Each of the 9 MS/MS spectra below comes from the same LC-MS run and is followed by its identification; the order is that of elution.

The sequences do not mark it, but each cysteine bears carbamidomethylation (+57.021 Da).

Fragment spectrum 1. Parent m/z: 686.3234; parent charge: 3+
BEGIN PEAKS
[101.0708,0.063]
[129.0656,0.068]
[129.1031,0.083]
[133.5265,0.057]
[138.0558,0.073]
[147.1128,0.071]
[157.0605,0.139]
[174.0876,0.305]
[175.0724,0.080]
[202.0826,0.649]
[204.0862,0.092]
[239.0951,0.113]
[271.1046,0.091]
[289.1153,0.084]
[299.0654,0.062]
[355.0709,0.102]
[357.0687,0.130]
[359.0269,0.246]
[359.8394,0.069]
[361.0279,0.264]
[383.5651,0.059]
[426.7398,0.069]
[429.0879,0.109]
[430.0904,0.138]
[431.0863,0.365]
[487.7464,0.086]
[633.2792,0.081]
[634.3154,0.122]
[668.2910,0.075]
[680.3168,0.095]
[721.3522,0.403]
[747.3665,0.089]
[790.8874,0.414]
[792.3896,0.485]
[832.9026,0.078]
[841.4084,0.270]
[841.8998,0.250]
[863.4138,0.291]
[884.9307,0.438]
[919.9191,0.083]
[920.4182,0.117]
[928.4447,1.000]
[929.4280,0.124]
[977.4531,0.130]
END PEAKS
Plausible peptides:
#1 NSSSTSSRTSAQAASSQSANK, probability 99%
Peak labels:
mz,ion
928.4447,y_19²⁺
202.0826,b_2
792.3896,y_8
884.9307,y_18²⁺
790.8874,y_16²⁺
721.3522,y_7
174.0876,a_2
863.4138,y_9
841.4084,y_17²⁺
157.0605,int(SS-H2O)
634.3154,y_6
920.4182,y_19-NH3²⁺+i
680.3168,parent-H2O³⁺
271.1046,b_3-H2O
747.3665,y_15²⁺
289.1153,b_3
129.1031,y_1-H2O
919.9191,y_19-NH3²⁺
175.0724,int(SS)
832.9026,y_17-NH3²⁺
147.1128,y_1
101.0708,immonium Q

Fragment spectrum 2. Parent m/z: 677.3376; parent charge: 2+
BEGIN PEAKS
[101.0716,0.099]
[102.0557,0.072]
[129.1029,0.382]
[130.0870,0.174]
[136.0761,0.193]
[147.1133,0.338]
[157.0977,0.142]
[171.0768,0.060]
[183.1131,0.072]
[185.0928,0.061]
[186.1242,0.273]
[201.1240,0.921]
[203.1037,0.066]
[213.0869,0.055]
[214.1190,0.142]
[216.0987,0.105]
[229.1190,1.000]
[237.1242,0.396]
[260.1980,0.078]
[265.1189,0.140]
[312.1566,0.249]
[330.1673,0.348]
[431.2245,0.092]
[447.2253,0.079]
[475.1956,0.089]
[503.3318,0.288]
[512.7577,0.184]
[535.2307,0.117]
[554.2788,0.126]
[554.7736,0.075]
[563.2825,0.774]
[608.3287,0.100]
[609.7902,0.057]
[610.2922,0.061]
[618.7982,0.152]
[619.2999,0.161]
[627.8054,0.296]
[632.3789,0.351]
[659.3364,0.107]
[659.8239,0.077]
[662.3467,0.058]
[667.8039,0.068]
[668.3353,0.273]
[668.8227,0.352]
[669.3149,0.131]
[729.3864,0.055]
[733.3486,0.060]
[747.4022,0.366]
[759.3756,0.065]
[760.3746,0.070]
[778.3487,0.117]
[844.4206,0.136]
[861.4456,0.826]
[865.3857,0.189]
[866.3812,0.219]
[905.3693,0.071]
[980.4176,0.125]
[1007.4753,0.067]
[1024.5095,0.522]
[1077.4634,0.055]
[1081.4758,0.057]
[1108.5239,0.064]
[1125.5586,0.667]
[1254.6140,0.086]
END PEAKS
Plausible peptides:
#1 VETYNDESRIK, probability 99%
Peak labels:
mz,ion
229.1190,b_2
201.1240,a_2
861.4456,y_7
563.2825,y_9²⁺
1125.5586,y_9
1024.5095,y_8
237.1242,int(TY-CO)
129.1029,y_1-H2O
747.4022,y_6
668.8227,parent-NH3²⁺
632.3789,y_5
330.1673,b_3
147.1133,y_1
627.8054,y_10²⁺
503.3318,y_4
668.3353,parent-H2O²⁺
312.1566,b_3-H2O
136.0761,immonium Y
512.7577,y_8²⁺
130.0870,y_1-NH3
619.2999,y_10-H2O²⁺+i
618.7982,y_10-H2O²⁺
265.1189,int(TY)
844.4206,y_7-NH3
554.2788,y_9-H2O²⁺
431.2245,y_7²⁺
260.1980,y_2
554.7736,y_9-NH3²⁺
102.0557,immonium E
1007.4753,y_8-NH3
1108.5239,y_9-NH3
729.3864,y_6-H2O

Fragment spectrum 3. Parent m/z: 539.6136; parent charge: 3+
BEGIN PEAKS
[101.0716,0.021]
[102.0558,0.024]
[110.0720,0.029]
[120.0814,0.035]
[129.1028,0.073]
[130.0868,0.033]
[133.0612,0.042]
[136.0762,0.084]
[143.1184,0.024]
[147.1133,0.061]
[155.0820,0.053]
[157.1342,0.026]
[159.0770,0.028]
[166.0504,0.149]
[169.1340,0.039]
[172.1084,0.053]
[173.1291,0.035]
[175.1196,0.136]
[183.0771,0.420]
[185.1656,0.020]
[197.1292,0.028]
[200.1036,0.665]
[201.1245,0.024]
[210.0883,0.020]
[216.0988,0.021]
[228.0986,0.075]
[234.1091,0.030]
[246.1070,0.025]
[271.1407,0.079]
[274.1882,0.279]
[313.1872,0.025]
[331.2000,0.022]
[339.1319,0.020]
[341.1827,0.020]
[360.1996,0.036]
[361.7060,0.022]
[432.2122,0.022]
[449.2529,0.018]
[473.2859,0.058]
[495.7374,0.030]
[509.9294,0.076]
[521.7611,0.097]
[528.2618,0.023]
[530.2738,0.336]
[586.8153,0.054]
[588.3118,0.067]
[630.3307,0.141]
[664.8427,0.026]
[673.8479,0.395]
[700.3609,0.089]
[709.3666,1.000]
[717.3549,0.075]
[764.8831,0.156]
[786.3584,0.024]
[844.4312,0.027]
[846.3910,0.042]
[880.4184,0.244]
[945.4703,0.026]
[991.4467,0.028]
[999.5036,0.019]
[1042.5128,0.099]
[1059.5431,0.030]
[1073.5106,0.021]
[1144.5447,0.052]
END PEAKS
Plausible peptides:
#1 AQASSIPVGSRCEVR, probability 99%
Peak labels:
mz,ion
709.3666,y_13²⁺
200.1036,b_2
183.0771,b_2-NH3
673.8479,y_12²⁺
530.2738,y_9²⁺
274.1882,y_2
764.8831,y_14-NH3²⁺
630.3307,y_11²⁺
175.1196,y_1
1042.5128,y_9-NH3
521.7611,y_9-NH3²⁺
700.3609,y_13-H2O²⁺
271.1407,b_3
228.0986,int(ASS-H2O)
586.8153,y_10²⁺
172.1084,a_2
846.3910,y_7-NH3
169.1340,int(PV-CO)
173.1291,int(SI-CO)
1059.5431,y_9
197.1292,int(PV)
159.0770,int(AS)
664.8427,y_12-H2O²⁺
246.1070,int(ASS)
102.0558,immonium E
201.1245,int(SI)
432.2122,y_7²⁺
101.0716,immonium Q
341.1827,int(PVGS)
Likely co-fragmented peptide: AQYEDIANR [z=2] - y_3 360.1996, y_4 473.2859, y_5 588.3118, y_6 717.3549, y_7 880.4184

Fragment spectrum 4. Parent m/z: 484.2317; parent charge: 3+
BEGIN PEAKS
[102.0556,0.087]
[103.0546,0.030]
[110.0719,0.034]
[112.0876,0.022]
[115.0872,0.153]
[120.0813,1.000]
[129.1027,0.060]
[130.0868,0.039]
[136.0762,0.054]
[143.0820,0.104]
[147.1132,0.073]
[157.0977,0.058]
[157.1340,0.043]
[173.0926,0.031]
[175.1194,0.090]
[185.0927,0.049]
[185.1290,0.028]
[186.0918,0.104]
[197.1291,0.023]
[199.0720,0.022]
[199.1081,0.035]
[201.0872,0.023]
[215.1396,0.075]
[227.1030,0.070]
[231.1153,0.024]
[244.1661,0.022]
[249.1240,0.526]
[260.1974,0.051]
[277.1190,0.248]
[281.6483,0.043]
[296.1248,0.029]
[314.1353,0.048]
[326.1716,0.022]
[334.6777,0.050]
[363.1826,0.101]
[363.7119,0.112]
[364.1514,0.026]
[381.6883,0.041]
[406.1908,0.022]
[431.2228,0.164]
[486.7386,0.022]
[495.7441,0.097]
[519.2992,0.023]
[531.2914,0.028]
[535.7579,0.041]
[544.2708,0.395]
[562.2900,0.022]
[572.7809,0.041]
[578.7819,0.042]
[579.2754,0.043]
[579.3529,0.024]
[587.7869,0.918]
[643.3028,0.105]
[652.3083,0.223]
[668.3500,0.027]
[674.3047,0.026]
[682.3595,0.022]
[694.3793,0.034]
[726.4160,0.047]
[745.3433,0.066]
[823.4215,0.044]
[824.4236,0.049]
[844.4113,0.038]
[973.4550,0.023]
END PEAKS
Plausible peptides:
#1 FESPEVAERACR, probability 99%
Peak labels:
mz,ion
120.0813,immonium F
587.7869,y_10²⁺
249.1240,a_2
544.2708,y_9²⁺
277.1190,b_2
652.3083,y_11²⁺
431.2228,y_7²⁺
643.3028,y_11-H2O²⁺
363.1826,y_9³⁺
495.7441,y_8²⁺
175.1194,y_1
102.0556,immonium E
227.1030,int(PE)
745.3433,y_6-NH3
157.0977,int(SP-CO)
185.0927,int(SP)
314.1353,int(ESP)
579.2754,y_10-NH3²⁺
281.6483,y_4²⁺
578.7819,y_10-H2O²⁺
381.6883,y_6²⁺
535.7579,y_9-NH3²⁺
844.4113,y_7-NH3
199.1081,int(PE-CO)
173.0926,int(AE-CO)
296.1248,int(ESP-H2O)
674.3047,y_5-NH3
364.1514,b_3
201.0872,int(AE)
973.4550,y_8-NH3
562.2900,y_4
486.7386,y_8-H2O²⁺
112.0876,immonium R-NH3
326.1716,int(PEV)
406.1908,y_3

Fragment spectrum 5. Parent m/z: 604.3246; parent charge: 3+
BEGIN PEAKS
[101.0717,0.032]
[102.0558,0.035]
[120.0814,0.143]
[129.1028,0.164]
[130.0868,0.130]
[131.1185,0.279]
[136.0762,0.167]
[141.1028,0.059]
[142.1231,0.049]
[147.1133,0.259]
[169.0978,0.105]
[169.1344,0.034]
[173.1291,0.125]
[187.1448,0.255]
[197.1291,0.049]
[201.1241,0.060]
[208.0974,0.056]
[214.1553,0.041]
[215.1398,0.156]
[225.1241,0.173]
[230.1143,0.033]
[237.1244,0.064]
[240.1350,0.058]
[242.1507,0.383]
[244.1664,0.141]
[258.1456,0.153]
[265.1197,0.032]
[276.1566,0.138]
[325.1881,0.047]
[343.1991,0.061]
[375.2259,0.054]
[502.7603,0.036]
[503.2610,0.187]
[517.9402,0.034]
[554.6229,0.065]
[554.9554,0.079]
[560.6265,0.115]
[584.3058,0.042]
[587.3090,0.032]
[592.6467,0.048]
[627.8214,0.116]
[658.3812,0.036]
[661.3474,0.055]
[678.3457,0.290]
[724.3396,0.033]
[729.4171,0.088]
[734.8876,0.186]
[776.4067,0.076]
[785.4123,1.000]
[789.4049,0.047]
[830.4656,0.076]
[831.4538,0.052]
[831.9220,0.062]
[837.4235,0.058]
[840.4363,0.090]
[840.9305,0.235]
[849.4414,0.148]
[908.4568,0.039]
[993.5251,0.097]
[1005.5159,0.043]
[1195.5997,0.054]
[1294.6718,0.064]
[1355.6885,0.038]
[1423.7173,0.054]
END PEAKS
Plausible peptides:
#1 IQTLTSSVRESSFVEK, probability 99%
Peak labels:
mz,ion
785.4123,y_14²⁺
242.1507,b_2
678.3457,y_12²⁺
147.1133,y_1
187.1448,int(TL-CO)
840.9305,y_15-NH3²⁺
734.8876,y_13²⁺
225.1241,b_2-NH3
129.1028,y_1-H2O
215.1398,int(TL)
258.1456,y_2-H2O
849.4414,y_15²⁺
120.0814,immonium F
276.1566,y_2
130.0868,y_1-NH3
627.8214,y_11²⁺
840.4363,y_15-H2O²⁺
776.4067,y_14-H2O²⁺
830.4656,b_8
343.1991,b_3
375.2259,y_3
197.1291,int(TL-H2O)
325.1881,b_3-H2O
584.3058,y_10²⁺
214.1553,a_2
1355.6885,y_12
102.0558,immonium E
230.1143,int(QT)
101.0717,immonium Q

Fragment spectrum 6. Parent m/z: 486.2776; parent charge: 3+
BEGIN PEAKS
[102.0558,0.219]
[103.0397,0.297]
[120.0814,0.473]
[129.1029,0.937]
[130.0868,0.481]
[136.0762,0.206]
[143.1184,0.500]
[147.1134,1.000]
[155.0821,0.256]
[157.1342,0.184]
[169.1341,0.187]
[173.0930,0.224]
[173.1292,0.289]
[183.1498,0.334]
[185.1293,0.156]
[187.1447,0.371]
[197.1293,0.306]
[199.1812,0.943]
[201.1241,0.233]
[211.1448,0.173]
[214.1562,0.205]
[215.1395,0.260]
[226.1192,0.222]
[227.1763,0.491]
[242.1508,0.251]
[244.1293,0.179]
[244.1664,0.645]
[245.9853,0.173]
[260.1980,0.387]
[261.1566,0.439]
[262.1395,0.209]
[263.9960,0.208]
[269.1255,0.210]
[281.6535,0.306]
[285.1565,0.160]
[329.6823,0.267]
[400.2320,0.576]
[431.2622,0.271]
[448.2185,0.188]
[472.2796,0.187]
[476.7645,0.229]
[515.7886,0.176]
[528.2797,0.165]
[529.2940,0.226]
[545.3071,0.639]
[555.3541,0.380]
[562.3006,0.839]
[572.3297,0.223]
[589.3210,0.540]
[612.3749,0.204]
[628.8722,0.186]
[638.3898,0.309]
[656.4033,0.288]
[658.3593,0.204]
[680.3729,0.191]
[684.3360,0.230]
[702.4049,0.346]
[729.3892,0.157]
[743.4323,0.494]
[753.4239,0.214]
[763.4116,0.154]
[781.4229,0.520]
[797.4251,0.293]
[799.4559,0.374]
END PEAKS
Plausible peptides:
#1 EALLRDTINGLNK, probability 99%
Peak labels:
mz,ion
147.1134,y_1
129.1029,y_1-H2O
545.3071,y_5
781.4229,b_7-H2O
130.0868,y_1-NH3
261.1566,y_2
431.2622,y_4
173.0930,a_2
572.3297,y_10²⁺
102.0558,a_1
680.3729,b_6-H2O
628.8722,y_11²⁺
244.1293,y_2-NH3
515.7886,y_9²⁺
528.2797,y_5-NH3
285.1565,int(ING)

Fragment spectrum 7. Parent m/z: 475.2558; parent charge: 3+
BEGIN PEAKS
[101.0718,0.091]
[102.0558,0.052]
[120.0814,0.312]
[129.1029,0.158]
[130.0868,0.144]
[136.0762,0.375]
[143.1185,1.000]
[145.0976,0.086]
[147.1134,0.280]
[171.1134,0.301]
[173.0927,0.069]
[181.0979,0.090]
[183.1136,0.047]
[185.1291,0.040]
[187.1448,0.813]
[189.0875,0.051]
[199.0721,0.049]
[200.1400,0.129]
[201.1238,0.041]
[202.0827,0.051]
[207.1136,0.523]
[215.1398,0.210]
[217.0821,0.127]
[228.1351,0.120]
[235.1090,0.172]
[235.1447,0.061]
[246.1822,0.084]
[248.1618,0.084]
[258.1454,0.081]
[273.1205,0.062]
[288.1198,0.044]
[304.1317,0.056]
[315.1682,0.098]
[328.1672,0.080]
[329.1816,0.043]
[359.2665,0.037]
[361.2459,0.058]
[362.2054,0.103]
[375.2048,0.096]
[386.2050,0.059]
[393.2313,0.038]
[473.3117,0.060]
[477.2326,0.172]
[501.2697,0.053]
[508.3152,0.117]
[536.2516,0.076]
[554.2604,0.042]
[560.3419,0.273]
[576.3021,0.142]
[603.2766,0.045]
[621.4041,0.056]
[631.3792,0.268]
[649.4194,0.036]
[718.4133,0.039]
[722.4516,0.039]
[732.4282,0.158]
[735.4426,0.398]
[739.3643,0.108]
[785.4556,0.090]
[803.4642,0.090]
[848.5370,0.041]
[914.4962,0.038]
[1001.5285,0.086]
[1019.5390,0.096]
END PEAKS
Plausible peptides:
#1 GLSFSEATASNLVK, probability 99%
Peak labels:
mz,ion
143.1185,a_2
120.0814,immonium F
171.1134,b_2
147.1134,y_1
560.3419,y_5
631.3792,y_6
732.4282,y_7
129.1029,y_1-H2O
130.0868,y_1-NH3
315.1682,int(SNL)
1019.5390,y_10
803.4642,y_8
785.4556,y_8-H2O
1001.5285,y_10-H2O
246.1822,y_2
258.1454,b_3
273.1205,int(ASN)
473.3117,y_4
386.2050,int(ASNL)
501.2697,y_10-H2O²⁺
102.0558,immonium E
603.2766,b_6-H2O
288.1198,int(SEA)
393.2313,y_8-H2O²⁺
914.4962,y_9-H2O
359.2665,y_3
Likely co-fragmented peptide: TLNIFLTK [z=2] - b_2 215.1398, y_2 248.1618, b_3 329.1816, y_3 361.2459, y_4 508.3152, y_6 735.4426

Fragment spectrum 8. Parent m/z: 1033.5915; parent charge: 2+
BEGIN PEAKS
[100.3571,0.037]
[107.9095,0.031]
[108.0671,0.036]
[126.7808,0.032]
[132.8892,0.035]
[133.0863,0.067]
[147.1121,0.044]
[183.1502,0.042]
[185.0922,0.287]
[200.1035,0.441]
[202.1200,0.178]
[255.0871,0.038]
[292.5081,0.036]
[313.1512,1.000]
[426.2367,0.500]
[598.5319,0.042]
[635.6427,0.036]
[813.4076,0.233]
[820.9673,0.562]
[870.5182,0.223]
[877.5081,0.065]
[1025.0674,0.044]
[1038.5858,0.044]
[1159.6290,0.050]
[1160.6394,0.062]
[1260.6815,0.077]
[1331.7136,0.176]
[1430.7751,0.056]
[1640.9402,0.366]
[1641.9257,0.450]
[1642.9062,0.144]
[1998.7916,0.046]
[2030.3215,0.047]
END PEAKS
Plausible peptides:
#1 (ac)-AAQIPIVATTSTPGIVRNSK, probability 90%
Peak labels:
mz,ion
313.1512,b_3
820.9673,y_16²⁺
426.2367,b_4
200.1035,int(AQ)
1640.9402,y_16
185.0922,b_2
870.5182,y_8
1331.7136,y_13
1260.6815,y_12
877.5081,y_17²⁺
1160.6394,y_11+i
1430.7751,y_14
1159.6290,y_11
147.1121,y_1
1025.0674,parent-NH3²⁺

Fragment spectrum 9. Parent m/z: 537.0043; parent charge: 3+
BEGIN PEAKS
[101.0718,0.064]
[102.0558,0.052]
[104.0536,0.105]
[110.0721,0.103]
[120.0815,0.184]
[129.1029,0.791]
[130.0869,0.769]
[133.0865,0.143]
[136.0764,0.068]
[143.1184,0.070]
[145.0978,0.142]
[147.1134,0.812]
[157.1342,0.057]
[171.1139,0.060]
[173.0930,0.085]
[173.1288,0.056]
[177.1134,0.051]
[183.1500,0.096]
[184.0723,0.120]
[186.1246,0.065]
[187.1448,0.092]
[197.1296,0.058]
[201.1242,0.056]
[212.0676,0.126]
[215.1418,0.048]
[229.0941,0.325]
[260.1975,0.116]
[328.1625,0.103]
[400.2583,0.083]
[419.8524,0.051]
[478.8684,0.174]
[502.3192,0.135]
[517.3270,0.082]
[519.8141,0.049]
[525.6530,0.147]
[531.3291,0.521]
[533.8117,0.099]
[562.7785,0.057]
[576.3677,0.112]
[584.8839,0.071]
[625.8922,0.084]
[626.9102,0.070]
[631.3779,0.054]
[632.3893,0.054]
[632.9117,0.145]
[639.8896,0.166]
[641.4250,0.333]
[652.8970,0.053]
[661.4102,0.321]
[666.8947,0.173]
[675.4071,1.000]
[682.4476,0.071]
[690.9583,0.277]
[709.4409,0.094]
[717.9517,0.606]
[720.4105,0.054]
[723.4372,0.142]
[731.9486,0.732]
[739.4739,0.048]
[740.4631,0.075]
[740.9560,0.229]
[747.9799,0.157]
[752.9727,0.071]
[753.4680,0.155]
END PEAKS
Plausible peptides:
#1 NNVLAIRREIVALK, probability 99%
Peak labels:
mz,ion
675.4071,b_12²⁺
147.1134,y_1
129.1029,y_1-H2O
130.0869,y_1-NH3
731.9486,b_13²⁺
531.3291,parent-NH3³⁺
641.4250,y_11²⁺
229.0941,b_2
690.9583,y_12²⁺
666.8947,b_12-NH3²⁺
639.8896,b_11²⁺
747.9799,y_13²⁺
632.9117,y_11-NH3²⁺
723.4372,b_13-NH3²⁺
212.0676,b_2-NH3
260.1975,y_2
576.3677,y_10-NH3²⁺
328.1625,b_3
533.8117,b_9²⁺
682.4476,y_12-NH3²⁺
584.8839,y_10²⁺
143.1184,int(VA-CO)
171.1139,int(VA)
631.3779,b_11-NH3²⁺
102.0558,immonium E
739.4739,y_13-NH3²⁺

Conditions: The analysed material came from Homo sapiens. Sample details: material: colorectal tissue, microdissected cells (FFPE); clinical group: cancer. The proteins had been digested by trypsin. Ion dissociation was performed by HCD.